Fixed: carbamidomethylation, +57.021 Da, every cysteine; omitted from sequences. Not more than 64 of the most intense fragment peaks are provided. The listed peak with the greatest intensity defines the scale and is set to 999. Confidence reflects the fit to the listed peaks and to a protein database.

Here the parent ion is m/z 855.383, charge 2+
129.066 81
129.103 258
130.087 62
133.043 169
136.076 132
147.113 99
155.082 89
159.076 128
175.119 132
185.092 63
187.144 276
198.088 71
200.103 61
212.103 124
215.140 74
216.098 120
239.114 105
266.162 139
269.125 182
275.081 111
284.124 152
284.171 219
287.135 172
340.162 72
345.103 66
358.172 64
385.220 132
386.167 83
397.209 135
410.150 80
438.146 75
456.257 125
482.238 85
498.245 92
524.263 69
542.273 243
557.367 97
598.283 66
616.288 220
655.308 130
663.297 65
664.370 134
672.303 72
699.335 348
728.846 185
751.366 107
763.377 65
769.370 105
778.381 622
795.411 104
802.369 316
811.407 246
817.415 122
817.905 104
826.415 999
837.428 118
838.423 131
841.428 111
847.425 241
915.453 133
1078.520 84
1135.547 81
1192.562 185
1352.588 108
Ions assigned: y1 +K at 147.113 | y2 +H at 284.171 | y3 +T at 385.220 | y4 +A at 456.257 | y5 +C at 616.288 | y6 +W at 802.369 | y7 +I at 915.453 | y8 +Y at 1078.520 | y9 +G at 1135.547 | y10 +G at 1192.562 | y11 +C at 1352.588 | b2 +AS at 159.076 | b4 +AG at 287.135 | b5 +A at 358.172 | y1-H2O at 129.103 | y1-NH3 at 130.087 | y2-H2O at 266.162 | y5-H2O at 598.283 | b3-H2O at 212.103 | b4-H2O at 269.125 | b5-H2O at 340.162 | internal-SAG-H2O at 198.088 | internal-AGA at 200.103 | internal-SAG at 216.098 | internal-CGG at 275.081 | internal-CGGY at 438.146 | Imm-C(cam) at 133.043 | Imm-Y at 136.076
Likeliest peptide: ASAGACGGYIWCATHK, 99%
Formula: C73H108N22O22S2 | Calculated mass: 1708.7450 Da | Matched intensity: 38% | Bond coverage: 13 of 15 | Precursor neutral mass: 1708.751 Da

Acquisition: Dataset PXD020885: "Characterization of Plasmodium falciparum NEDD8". The specimen is from Saccharomyces cerevisiae. The sample: strain: BY4741; material: anti-HA immunoprecipitate of cell lysate; genotype: rub1 deletion expressing HA-tagged P. falciparum NEDD8; treatment: anti-HA immunoprecipitation; medium: YPD; extract: in-gel tryptic digest. Digestion enzyme: trypsin. The measurements used Q Exactive HF as the mass spectrometer and HCD for fragmentation.